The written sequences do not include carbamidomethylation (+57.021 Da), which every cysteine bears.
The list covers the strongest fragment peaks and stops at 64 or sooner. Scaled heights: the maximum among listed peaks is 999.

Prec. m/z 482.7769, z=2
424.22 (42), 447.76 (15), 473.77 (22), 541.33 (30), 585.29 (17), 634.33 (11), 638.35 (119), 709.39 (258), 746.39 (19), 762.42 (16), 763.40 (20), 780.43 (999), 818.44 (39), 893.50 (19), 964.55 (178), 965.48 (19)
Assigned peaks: 424.22 y3; 638.35 y4; 709.39 y5; 780.43 y6; 893.50 y7; 541.33 b5; 818.44 b7; 763.40 y6-NH3; 473.77 p-H2O++; 964.55 p
Proposed peptide: AIAAK[hydroxyisobutyryl]YNK (probable)
Molecular formula: C44H73N11O13; Calculated mass: 963.5389 Da; Mass error: +0.3 ppm; Cleavages seen: 6 of 7; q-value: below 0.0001; Protein: Aldo-keto reductase family 1 member B1 (Akr1b1, P45376); Protein positions: 236-243; Species: Mus musculus; Observed mass: 963.539 Da; Stretches of unproven order: Y6-N7

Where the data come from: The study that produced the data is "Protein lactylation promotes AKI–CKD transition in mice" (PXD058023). The sample analysed here came from Mus musculus. The sample: material: kidney. Proteins were digested with trypsin. Instrument for these spectra: timsTOF Pro. Charge deconvolution was applied to those fragments whose charge was readable.